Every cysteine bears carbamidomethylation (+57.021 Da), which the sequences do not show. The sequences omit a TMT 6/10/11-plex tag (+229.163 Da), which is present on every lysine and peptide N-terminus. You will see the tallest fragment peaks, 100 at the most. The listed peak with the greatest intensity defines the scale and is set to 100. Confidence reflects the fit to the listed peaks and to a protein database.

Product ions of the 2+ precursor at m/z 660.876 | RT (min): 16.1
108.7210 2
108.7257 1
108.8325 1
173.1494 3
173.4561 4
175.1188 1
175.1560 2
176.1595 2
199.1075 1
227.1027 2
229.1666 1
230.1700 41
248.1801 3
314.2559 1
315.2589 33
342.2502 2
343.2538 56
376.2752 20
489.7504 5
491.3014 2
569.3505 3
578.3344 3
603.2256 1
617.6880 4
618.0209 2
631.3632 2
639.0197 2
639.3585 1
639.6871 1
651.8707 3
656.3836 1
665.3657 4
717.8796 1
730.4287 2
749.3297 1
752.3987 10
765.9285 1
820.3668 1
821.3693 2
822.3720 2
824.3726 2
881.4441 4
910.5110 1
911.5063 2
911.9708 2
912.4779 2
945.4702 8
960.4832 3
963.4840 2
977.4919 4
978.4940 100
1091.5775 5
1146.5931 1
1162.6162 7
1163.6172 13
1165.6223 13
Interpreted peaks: y7 at 978.4940, b1 at 343.2538, cleaved tag at 230.1700, a1 at 315.2589, y1 at 376.2752, y5 at 752.3987, b7 at 945.4702, y7^2+ at 489.7504, y6 at 881.4441, y4 at 665.3657, y3 at 578.3344, y7-H2O at 960.4832, b3 at 569.3505, prec-H2O^2+ at 651.8707, internal PE at 227.1027, y2 at 491.3014, internal PE-CO at 199.1075, b4 at 656.3836, internal PESSSD at 603.2256
Peptide: IPESSSDK (near certain, 99%)
Modified residues: only the fixed ones; Formula: C51[13C]8H99N11[15N]2O20; Intensity explained: 75%; Cleavages seen: 7 of 7; Stretches of unproven order: none

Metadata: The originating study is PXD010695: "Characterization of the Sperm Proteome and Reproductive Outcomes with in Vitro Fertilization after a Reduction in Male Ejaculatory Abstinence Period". The sample material stems from Homo sapiens. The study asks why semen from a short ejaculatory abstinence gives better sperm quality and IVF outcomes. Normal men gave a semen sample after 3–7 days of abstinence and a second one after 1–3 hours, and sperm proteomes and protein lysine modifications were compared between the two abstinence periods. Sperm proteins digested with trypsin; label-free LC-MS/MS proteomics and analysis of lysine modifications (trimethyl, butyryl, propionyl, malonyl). The sample: material: sperm from semen; clinical group: normal. The peptides result from digestion with trypsin. Setup: Orbitrap Fusion, HCD.